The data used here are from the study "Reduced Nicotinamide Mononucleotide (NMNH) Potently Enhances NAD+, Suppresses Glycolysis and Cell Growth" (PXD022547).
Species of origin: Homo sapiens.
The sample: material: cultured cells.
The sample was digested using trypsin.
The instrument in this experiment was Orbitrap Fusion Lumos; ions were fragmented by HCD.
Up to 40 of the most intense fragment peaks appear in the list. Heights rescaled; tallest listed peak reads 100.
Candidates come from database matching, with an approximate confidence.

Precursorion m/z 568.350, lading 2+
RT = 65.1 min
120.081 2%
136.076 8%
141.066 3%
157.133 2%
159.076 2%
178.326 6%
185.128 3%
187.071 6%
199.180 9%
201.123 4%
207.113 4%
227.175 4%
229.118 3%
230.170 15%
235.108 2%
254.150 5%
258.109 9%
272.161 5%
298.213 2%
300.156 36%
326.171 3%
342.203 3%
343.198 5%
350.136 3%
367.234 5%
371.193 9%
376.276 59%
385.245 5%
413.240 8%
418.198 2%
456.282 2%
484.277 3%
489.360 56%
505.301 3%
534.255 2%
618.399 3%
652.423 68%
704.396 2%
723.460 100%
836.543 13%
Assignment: ADLIAYLK[+229.1629] [confident]
Mods: a TMT 6/10/11-plex tag on K8; Elemental formula: C51[13C]4H91N10[15N]O14; Monoisotopic mass: 1134.6852 Da; Matched intensity: 87%; Cleavages seen: 6 of 7; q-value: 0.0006; Source protein: Cytochrome c (CYCS, P99999); Position in protein: 93-100; Organism: Homo sapiens; Residues the ladder does not order: A1-D2
Interpreted peaks:
120.081 2% ?
136.076 8% Y immonium
141.066 3% ?
157.133 2% IA-CO internal
159.076 2% a2
178.326 6% ?
185.128 3% IA internal
187.071 6% b2
199.180 9% LI-CO internal
201.123 4% DL-CO internal
207.113 4% AY-CO internal
227.175 4% LI internal
229.118 3% DL internal
230.170 15% whole tag
235.108 2% AY internal
254.150 5% ?
258.109 9% ?
272.161 5% a3
298.213 2% LIA internal
300.156 36% b3
326.171 3% ?
342.203 3% DLI internal
343.198 5% ?
350.136 3% ?
367.234 5% ?
371.193 9% ?
376.276 59% y1
385.245 5% a4
413.240 8% b4
418.198 2% ?
456.282 2% a5
484.277 3% b5
489.360 56% y2
505.301 3% ?
534.255 2% ?
618.399 3% ?
652.423 68% y3
704.396 2% ?
723.460 100% y4
836.543 13% y5